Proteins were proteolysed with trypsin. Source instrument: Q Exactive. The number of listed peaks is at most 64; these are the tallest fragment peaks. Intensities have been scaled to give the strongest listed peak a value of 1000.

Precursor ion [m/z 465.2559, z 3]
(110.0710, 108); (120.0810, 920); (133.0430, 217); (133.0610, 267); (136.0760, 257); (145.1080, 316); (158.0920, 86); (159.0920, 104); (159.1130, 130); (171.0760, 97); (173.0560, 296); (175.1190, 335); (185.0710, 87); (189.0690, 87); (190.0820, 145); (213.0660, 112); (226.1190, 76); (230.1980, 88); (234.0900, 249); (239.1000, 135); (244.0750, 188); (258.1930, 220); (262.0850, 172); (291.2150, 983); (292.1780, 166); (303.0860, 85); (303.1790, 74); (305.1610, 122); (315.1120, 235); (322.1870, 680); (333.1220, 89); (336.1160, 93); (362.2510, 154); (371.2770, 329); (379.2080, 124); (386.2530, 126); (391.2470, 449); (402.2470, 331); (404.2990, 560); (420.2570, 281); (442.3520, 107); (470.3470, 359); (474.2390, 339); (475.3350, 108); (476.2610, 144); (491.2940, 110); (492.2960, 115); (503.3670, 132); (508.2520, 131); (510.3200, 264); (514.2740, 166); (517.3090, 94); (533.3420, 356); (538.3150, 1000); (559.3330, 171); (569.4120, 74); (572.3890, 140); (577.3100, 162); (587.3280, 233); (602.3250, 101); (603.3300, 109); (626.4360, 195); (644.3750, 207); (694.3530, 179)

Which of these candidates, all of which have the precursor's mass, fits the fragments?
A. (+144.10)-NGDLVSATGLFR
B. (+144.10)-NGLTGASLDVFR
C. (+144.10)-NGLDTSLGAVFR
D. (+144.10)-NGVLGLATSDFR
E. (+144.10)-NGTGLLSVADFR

(+144.10)-NGTGLLSVADFR, labeled E. Matched b and y ions by option: 3 for A, 3 for B, 3 for C, 2 for D and 6 for E.

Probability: 99%
Ions assigned: 120.0810 is immonium F, 145.1080 is cleaved tag, 158.0920 is y1-NH3, 175.1190 is y1, 305.1610 is y2-NH3, 322.1870 is y2, 379.2080 is y11 3+, 474.2390 is b4, 508.2520 is y4, 559.3330 is a5, 587.3280 is b5, 694.3530 is y6